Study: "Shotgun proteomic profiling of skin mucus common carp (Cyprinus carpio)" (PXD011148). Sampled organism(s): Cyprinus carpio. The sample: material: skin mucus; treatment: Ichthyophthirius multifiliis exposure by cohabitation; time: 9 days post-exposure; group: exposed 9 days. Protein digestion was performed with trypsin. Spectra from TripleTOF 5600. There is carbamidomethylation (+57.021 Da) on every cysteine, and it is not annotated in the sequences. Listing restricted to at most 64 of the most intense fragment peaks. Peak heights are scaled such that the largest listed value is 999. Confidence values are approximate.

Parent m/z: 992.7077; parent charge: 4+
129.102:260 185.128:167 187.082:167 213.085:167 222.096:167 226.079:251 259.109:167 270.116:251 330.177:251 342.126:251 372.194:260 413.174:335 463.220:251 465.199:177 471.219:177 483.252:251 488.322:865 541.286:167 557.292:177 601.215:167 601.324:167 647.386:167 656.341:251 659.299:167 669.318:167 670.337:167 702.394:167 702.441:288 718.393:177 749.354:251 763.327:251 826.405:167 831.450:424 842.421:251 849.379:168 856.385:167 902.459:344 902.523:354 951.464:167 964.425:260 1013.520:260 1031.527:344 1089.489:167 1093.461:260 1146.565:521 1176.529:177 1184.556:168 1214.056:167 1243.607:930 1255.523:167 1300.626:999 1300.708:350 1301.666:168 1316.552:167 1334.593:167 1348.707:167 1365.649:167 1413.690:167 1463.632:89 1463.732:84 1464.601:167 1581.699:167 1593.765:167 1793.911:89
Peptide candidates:
1. KVDVDEYDENKFVDEEDGGENQLGPDEAEVDSLIR	strong
Theoretical neutral mass: 3966.7767 Da | Share of listed intensity explained: 37% | Bond coverage: 9 of 34 | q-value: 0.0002 | Precursor neutral mass: 3966.802 Da | Order not shown by the fragments: K1-D5, E6-D8, N10-L23, E27-A28, E29-D31, S32-R35
Peaks accounted for: internal PDE at 342.126, y4 at 488.322, b5 at 557.292, b11-H2O++ at 659.299, b6-NH3 at 669.318, y7 at 831.450, b8 at 964.425, y9-H2O at 1013.520, y9 at 1031.527, b9 at 1093.461, y10 at 1146.565, y11 at 1243.607, y12 at 1300.626, b23++ at 1334.593